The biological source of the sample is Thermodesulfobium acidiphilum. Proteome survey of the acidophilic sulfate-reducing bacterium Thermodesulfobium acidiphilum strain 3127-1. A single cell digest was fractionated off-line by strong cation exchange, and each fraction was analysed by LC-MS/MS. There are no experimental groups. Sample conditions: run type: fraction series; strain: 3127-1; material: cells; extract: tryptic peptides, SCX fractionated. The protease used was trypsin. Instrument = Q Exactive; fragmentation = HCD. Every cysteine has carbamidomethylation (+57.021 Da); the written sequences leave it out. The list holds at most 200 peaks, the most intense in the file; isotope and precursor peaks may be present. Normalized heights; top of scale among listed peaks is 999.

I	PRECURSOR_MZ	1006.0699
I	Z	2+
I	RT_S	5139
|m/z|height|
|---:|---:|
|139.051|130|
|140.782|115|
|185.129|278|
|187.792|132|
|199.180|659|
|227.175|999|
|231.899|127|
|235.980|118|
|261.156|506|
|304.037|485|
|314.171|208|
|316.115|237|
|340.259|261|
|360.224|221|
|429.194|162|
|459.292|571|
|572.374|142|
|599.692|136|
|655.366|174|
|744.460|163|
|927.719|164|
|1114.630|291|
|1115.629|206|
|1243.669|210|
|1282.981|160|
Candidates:
  LIIAEDLEGEALATIVVNK (confidence 99%)
Mods: none; Monoisotopic mass: 2010.1249 Da; Explained intensity: 67%; Backbone bonds with an ion: 8 of 18; From protein: Chaperonin GroEL (groEL, A0A2R4VY94); Residues: 247-265; Precursor neutral mass: 2010.125 Da; Termini: one end was not made by the enzyme
Annotation: y2 = 261.156, y3 = 360.224, y4 = 459.292, y5 = 572.374, y7 = 744.460, b2 = 227.175, b3 = 340.259, b6 = 655.366, a2 = 199.180, int IA = 185.129, int IAE = 314.171, int AED = 316.115, int IAED = 429.194